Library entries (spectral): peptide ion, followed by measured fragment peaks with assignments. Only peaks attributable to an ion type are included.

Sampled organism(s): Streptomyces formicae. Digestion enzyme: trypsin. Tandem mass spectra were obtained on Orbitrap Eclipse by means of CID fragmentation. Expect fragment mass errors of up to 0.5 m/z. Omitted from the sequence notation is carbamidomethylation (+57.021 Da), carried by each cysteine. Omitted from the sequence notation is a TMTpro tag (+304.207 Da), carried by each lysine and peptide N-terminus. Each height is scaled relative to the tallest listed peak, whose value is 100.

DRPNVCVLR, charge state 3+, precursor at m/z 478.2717
175.0 / 20 "y1"; 288.6 / 19 "b2^2"; 387.2 / 8 "y3"; 420.2 / 20 "b1"; 429.3 / 13 "y7^2"; 472.6 / 36 "precursor-H2O^3"; 507.3 / 35 "y8^2"; 523.8 / 16 "b6^2";
547.3 / 20 "y4"; 559.2 / 19 "b2-NH3"; 573.3 / 62 "b7^2"; 629.8 / 100 "b8^2"; 646.3 / 7 "y5"; 857.4 / 14 "y7"; 858.4 / 7 "y7 isotope"
Assignment confidence: 0.99

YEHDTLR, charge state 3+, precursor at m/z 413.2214
175.0 / 9 "y1"; 288.1 / 5 "y2"; 321.1 / 79 "y5^2"; 367.7 / 79 "b3^2"; 376.7 / 12 "y6-H2O^2"; 389.3 / 44 "y3"; 390.3 / 8 "y3 isotope"; 407.3 / 87 "precursor-H2O^3";
425.2 / 32 "b4^2"; 468.2 / 25 "b1"; 469.1 / 4 "b1 isotope"; 475.7 / 12 "b5^2"; 486.3 / 6 "y4-H2O"; 504.3 / 100 "y4"; 505.1 / 21 "y4 isotope"; 532.3 / 9 "b6^2";
597.3 / 82 "b2"; 598.3 / 14 "b2 isotope"; 641.3 / 18 "y5"; 642.3 / 4 "y5 isotope"; 770.4 / 5 "y6"
Assignment confidence: 0.99

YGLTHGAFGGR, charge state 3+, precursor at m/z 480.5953
175.0 / 7 "y1"; 351.2 / 63 "y7^2"; 401.7 / 16 "y8^2"; 429.7 / 22 "b5-H2O^2"; 436.2 / 14 "y4"; 438.8 / 37 "b5^2"; 467.3 / 30 "b6^2"; 474.6 / 45 "precursor-H2O^3";
502.7 / 17 "b7^2"; 507.3 / 22 "y5"; 525.3 / 5 "b2"; 564.3 / 100 "y6"; 565.3 / 18 "y6 isotope"; 576.3 / 9 "b8^2"; 633.3 / 13 "b10^2"; 638.5 / 23 "b3";
639.4 / 8 "b3 isotope"; 701.4 / 20 "y7"; 702.4 / 7 "y7 isotope"; 721.4 / 16 "b4-H2O"; 739.5 / 58 "b4"; 740.3 / 9 "b4 isotope"
Assignment confidence: 0.99

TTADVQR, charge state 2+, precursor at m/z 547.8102
175.1 / 3 "y1"; 402.2 / 88 "y3"; 403.2 / 2 "y3 isotope"; 406.2 / 4 "b1"; 538.8 / 12 "precursor-H2O^2"; 675.4 / 3 "b4-H2O"; 689.3 / 4 "y6"; 693.4 / 100 "b4";
694.4 / 3 "b4 isotope"; 792.5 / 9 "b5"; 920.5 / 15 "b6"
Assignment confidence: 0.95